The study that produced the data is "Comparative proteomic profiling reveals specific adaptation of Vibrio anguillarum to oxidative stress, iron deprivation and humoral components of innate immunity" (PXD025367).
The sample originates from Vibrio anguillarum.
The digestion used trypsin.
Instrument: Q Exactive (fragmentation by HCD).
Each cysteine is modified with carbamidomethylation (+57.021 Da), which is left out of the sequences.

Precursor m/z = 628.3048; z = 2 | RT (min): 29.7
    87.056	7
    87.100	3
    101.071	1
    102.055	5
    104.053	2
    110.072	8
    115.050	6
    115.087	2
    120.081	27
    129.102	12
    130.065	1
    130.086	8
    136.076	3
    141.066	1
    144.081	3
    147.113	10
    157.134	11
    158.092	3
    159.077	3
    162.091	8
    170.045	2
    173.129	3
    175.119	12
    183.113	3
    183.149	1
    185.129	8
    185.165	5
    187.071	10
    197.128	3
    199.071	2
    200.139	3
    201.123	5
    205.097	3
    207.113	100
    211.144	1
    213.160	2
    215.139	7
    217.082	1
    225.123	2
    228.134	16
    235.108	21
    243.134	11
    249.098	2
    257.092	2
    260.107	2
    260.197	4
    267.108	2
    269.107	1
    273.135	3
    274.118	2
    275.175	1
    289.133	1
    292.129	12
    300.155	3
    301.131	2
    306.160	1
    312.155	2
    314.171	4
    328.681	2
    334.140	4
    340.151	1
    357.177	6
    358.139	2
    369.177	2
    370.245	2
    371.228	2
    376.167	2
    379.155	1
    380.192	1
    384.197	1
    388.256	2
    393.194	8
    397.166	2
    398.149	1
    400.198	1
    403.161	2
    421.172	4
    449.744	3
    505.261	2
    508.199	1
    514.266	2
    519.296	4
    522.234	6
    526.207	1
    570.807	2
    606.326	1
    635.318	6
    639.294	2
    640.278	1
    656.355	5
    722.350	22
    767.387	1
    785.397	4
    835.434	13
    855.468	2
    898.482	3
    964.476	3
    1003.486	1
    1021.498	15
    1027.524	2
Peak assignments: y(1) = 175.12 | y(2) = 306.16 | y(3) = 393.19 | y(4) = 522.23 | y(5) = 635.32 | y(6) = 722.35 | y(7) = 835.43 | y(8) = 964.48 | y(9) = 1021.50 | b(2) = 235.11 | b(3) = 292.13 | b(4) = 421.17 | y(1)-NH3 = 158.09 | y(2)-NH3 = 289.13 | y(3)-NH3 = 376.17 | y(9)-H2O = 1003.49 | b(3)-H2O = 274.12 | b(4)-H2O = 403.16 | a(2) = 207.11 | GE-CO internal = 159.08 | LS-CO internal = 173.13 | LS-H2O internal = 183.11 | GE internal = 187.07 | ES-H2O internal = 199.07 | LS internal = 201.12 | FG internal = 205.10 | EL-CO internal = 215.14 | ES internal = 217.08 | EL-H2O internal = 225.12 | EL internal = 243.13 | GEL internal = 300.16 | FGE internal = 334.14 | immonium E = 102.06 | immonium M = 104.05 | immonium F = 120.08
Possible identities: {"SFGELSLESMR": 0.99}
Modified residues: none | Molecular formula: C53H86N14O19S | Precursor error: +2.9 ppm | Backbone bonds with an ion: 9 of 10 | Residues the ladder does not order: S1-F2